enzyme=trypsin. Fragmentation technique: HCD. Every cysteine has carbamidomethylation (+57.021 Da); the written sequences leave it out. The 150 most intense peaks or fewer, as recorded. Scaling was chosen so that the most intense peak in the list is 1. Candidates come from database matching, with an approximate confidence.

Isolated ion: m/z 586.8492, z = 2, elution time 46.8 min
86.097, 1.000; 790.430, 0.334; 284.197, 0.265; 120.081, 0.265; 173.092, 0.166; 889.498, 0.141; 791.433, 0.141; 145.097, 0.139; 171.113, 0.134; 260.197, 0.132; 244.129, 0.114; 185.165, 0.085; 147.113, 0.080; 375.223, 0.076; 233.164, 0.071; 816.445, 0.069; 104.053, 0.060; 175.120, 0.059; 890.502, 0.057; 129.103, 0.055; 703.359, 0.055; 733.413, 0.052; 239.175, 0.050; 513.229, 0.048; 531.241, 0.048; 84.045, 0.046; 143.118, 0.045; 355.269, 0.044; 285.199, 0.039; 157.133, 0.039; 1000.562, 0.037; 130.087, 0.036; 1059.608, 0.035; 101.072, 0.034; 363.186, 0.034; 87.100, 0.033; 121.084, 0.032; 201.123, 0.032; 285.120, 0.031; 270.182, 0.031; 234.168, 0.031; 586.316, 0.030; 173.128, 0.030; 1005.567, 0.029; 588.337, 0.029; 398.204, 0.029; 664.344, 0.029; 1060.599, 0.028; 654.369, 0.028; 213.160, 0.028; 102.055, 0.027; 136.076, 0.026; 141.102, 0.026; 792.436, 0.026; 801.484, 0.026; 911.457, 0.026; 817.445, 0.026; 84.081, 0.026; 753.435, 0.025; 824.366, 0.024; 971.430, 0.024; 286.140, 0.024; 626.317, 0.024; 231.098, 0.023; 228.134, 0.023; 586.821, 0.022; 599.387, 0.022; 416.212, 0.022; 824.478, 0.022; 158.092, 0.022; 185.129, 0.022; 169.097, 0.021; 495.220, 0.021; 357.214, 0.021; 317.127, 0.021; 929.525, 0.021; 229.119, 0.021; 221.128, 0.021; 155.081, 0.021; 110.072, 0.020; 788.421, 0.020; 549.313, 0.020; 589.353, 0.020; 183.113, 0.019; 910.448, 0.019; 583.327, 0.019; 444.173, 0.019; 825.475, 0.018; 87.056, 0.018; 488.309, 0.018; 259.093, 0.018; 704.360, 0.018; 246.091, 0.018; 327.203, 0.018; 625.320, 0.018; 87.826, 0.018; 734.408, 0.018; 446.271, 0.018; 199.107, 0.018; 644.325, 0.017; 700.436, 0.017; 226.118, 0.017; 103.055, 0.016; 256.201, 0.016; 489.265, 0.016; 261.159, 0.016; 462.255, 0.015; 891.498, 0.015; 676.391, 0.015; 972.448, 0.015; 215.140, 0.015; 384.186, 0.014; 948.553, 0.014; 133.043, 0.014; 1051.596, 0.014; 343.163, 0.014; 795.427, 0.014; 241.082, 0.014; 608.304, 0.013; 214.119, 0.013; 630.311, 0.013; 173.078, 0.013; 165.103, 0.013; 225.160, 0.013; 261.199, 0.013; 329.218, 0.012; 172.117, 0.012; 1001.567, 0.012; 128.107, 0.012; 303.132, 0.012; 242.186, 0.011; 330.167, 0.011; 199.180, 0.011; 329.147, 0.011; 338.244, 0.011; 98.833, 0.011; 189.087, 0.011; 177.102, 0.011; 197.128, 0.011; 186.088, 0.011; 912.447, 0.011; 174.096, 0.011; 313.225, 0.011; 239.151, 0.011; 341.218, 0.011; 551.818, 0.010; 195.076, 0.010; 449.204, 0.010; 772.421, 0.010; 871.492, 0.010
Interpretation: LGLVGGSTIDIK
Estimated confidence: 99%
Could also be: none
Modified residues: none
Explained intensity: 51%
Backbone bonds with an ion: 11 of 11
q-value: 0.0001
Identified fragments:
| m/z | ion |
|---|---|
| 84.081 | imm K-NH3 |
| 86.097 | imm L/I |
| 87.100 | imm L/I iso1 |
| 129.103 | y1-H2O |
| 130.087 | y1-NH3 |
| 143.118 | a2 |
| 147.113 | y1 |
| 171.113 | b2 |
| 172.117 | b2 iso1 |
| 185.165 | internal-LV-CO |
| 189.087 | internal-ST |
| 197.128 | internal-TI-H2O |
| 201.123 | internal-ID-CO |
| 213.160 | internal-LV |
| 214.119 | internal-VGG |
| 215.140 | internal-TI |
| 229.119 | internal-ID |
| 242.186 | y2-H2O |
| 256.201 | a3 |
| 260.197 | y2 |
| 261.199 | y2 iso1 |
| 270.182 | internal-GLV |
| 284.197 | b3 |
| 285.199 | b3 iso1 |
| 303.132 | internal-GGST |
| 327.203 | internal-GLVG |
| 330.167 | internal-TID |
| 357.214 | y3-H2O |
| 375.223 | y3 |
| 488.309 | y4 |
| 589.353 | y5 |
| 676.391 | y6 |
| 733.413 | y7 |
| 772.421 | y8-H2O |
| 790.430 | y8 |
| 791.433 | y8 iso1 |
| 792.436 | y8 iso2 |
| 871.492 | y9-H2O |
| 889.498 | y9 |
| 890.502 | y9 iso1 |
| 891.498 | y9 iso2 |
| 1059.608 | y11 |